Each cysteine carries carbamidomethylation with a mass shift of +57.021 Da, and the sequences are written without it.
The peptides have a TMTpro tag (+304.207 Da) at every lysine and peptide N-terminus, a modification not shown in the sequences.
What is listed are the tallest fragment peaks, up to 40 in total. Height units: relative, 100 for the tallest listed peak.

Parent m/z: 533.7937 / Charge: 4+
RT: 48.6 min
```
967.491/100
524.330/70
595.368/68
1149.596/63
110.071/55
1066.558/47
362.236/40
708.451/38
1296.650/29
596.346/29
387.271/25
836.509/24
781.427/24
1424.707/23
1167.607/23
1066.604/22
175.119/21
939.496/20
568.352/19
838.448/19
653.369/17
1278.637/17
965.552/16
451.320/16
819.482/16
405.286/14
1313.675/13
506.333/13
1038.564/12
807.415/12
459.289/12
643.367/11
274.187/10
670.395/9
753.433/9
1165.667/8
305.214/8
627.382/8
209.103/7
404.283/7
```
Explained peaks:
ion	m/z
b7	967.491
y4	524.330
y5	595.368
b9-H2O	1149.596
H immonium	110.071
b8	1066.558
b1	362.236
y6	708.451
b10	1296.650
b3	596.346
y3	387.271
y7	836.509
b5	781.427
b11	1424.707
b9	1167.607
y9	1066.604
y1	175.119
a7	939.496
a3	568.352
b6	838.448
b4	653.369
b10-H2O	1278.637
y8	965.552
y7-NH3	819.482
a8	1038.564
b2	459.289
y2	274.187
a5	753.433
y10	1165.667
tag ion	305.214
int. AH	209.103
Best candidate: GPHGQGEVTEQLAHLVR, 99%
Mods: only the fixed ones
Molecular formula: C86[13C]7H151N27[15N]2O28
Precursor mass error: -0.1 ppm
Intensity explained: 90%
Bond coverage: 16 of 16
Organism: Rattus norvegicus
Residues whose order the peaks leave open: none

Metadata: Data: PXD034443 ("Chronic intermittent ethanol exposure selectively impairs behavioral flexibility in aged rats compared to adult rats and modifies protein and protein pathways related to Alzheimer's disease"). The biological source of the sample is Rattus norvegicus. Sample details: material: hippocampus; time: aged (70 weeks old at start); tmt mix: ethanol gavage and water gavage rats; fraction: 21. The digest was prepared with trypsin. These spectra were measured on Q Exactive HF.